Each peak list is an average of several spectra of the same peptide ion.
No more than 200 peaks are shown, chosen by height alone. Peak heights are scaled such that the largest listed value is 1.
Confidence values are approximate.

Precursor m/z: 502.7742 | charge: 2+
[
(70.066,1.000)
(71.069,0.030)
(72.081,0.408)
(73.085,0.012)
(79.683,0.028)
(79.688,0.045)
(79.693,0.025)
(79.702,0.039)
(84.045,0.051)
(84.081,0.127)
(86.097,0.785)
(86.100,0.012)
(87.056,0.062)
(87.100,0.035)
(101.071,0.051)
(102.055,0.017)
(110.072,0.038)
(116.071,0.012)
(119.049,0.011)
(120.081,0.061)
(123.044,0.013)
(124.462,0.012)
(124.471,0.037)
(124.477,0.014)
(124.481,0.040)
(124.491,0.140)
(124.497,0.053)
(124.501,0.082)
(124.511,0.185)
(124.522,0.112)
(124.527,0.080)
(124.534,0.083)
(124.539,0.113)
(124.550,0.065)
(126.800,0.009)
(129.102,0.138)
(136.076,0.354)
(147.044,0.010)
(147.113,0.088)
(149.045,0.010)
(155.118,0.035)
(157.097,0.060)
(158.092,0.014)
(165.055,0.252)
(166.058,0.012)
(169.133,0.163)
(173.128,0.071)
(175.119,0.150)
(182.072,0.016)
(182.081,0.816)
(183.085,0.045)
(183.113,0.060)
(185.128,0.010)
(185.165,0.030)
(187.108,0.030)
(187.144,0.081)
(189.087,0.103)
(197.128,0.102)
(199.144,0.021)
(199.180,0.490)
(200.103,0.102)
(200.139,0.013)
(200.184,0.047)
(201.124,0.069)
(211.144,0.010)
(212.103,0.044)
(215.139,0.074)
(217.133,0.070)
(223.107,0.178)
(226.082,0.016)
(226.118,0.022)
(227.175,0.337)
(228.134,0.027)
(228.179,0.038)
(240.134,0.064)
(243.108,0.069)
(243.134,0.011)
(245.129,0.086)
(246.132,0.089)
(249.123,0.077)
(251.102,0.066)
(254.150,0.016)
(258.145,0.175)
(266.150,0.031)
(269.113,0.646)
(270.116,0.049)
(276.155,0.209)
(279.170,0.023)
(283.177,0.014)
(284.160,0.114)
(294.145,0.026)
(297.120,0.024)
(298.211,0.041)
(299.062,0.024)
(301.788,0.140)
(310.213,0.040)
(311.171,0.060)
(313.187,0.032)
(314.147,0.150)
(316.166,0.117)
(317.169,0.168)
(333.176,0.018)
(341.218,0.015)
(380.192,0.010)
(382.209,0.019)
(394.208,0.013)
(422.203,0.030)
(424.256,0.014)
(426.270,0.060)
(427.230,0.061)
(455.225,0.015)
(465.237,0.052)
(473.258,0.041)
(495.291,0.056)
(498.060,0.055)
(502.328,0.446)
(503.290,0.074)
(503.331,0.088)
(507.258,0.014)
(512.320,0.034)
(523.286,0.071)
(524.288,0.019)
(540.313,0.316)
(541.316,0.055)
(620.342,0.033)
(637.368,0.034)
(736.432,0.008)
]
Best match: LIAQNPVSY
Probability: 0.99
Formula: C46H73N11O14
Bond coverage: 7 of 8
Protein: Isochorismate synthase EntC (entC, P0AEJ2)
Residues: 171-179
Protein's organism: Escherichia coli
Order not shown by the fragments: none
Annotated peaks:
70.07 imm(P)
182.08 y1
86.10 imm(L/I)
269.11 y2
199.18 a2
72.08 imm(V)
136.08 imm(Y)
227.18 b2
540.31 b5
169.13 int PV-28
314.15 int AQN
284.16 int PVS
197.13 int PV
200.10 int AQ
523.29 b5-17
243.11 int QN
251.10 y2-18
87.06 imm(N)
427.23 int IAQN
311.17 int NPV
426.27 b4
541.32 b5+i
465.24 y4
101.07 imm(Q)
84.05 imm(Q-17)
270.12 y2+i
200.18 a2+i
183.09 y1+i
212.10 int NP
298.21 b3
228.18 b2+i
87.10 imm(L/I)+i
637.37 b6
512.32 a5
620.34 b6-17
313.19 int IAQ
266.15 int PVS-18
187.11 int VS
71.07 imm(P)+i
524.29 b5-17+i
73.09 imm(V)+i
185.13 int IA
736.43 b7

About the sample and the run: Derived from Escherichia coli. Acquired with HCD fragmentation.